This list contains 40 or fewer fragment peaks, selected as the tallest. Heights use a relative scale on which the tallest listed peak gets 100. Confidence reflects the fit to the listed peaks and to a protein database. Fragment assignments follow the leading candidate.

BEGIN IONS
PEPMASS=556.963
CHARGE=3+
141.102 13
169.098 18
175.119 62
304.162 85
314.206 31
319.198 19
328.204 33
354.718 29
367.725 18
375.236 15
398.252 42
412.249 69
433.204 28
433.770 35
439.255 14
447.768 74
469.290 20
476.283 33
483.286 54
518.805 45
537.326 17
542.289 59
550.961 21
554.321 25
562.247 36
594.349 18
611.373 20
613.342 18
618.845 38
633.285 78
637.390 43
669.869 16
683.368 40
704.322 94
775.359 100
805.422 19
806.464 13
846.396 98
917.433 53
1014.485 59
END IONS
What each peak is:
mz,ion
175.12,y1
304.16,y2
433.20,y3
562.25,y4
633.29,y5
704.32,y6
775.36,y7
846.40,y8
917.43,y9
1014.49,y10
328.20,b6 2+
412.25,b8 2+
447.77,b9 2+
483.29,b10 2+
518.81,b11 2+
554.32,b12 2+
618.85,b13 2+
683.37,b14 2+
537.33,b5-NH3
637.39,b6-H2O
319.20,b6-H2O 2+
367.73,b7-H2O 2+
806.46,b8-NH3
439.26,b9-NH3 2+
550.96,precursor-H2O 3+
141.10,internal PA-CO
169.10,internal PA
398.25,internal RAVA
Possible peptides:
* RRAVATPAAAAAEEER - very high
Modifications: none
Elemental formula: C68H117N25O24
Bond coverage: 10 of 15
Residues the ladder does not order: R1-T6

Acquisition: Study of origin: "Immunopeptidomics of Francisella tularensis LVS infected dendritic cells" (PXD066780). The peptides went into the measurement without being digested by a protease. Acquired on Q Exactive.